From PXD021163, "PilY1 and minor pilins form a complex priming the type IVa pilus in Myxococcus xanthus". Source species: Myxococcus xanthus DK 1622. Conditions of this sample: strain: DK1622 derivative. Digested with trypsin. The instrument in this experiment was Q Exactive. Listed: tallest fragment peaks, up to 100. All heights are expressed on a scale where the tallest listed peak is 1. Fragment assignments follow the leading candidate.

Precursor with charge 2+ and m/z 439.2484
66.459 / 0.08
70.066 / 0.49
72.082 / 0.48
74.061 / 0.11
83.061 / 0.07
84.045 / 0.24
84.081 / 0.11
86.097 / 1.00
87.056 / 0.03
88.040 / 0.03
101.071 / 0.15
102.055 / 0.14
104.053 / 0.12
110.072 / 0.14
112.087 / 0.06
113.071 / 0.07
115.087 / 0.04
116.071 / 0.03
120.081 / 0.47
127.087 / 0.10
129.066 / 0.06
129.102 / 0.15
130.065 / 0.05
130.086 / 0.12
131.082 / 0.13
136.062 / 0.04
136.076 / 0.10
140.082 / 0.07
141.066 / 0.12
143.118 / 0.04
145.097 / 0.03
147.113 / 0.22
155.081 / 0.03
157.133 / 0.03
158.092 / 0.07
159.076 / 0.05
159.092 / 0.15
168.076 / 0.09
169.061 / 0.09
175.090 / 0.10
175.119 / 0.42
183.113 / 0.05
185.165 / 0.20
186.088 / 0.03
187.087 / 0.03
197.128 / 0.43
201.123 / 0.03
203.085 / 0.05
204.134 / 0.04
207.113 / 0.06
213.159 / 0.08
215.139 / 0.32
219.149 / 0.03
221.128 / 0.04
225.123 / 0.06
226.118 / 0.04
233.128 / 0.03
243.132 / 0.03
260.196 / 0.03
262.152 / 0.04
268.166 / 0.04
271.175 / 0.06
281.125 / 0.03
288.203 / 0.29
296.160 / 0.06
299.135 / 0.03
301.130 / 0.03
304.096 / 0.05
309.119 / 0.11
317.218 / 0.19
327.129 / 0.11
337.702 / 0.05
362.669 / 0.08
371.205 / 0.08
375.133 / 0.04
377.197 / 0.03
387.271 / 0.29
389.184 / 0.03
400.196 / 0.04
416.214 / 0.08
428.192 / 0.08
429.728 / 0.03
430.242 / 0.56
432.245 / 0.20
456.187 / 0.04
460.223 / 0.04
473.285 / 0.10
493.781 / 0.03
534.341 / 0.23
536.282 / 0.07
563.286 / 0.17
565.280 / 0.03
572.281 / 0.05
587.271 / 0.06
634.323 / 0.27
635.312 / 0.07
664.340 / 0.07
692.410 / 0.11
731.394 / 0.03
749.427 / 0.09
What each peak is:
175.119 → y1 +R
288.203 → y2 +L
387.271 → y3 +V
534.341 → y4 +F
692.410 → y6 +GT
749.427 → y7 +G
186.088 → b2 +QG
271.175 → y2-NH3
337.702 → y6-H2O++
168.076 → b2-H2O
169.061 → b2-NH3
327.129 → b4-NH3
572.281 → b6-H2O
101.071 → a1
158.092 → a2
430.242 → parent-H2O++
72.082 → imm(V)
74.061 → imm(T)
84.045 → imm(Q-NH3)
86.097 → imm(L/I)
112.087 → imm(R-NH3)
120.081 → imm(F)
Match: QGGTFVLR (prob. 0.99)
Modified residues: none | Monoisotopic mass: 876.4818 Da | Error: +0.6 ppm | Matched intensity: 43% | Bonds covered: 6 of 7 | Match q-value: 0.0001 | From protein: Glutamate--tRNA ligase (gltX, Q1D8Y1) | Precursor neutral mass: 876.482 Da
Probable co-eluting peptide: ELAMDGIK, 2+, precursor 438.73. Ions: y1 147.113, b2 243.132, y2 260.196, y3 317.218, y4 432.245, y5 563.286, y6 634.323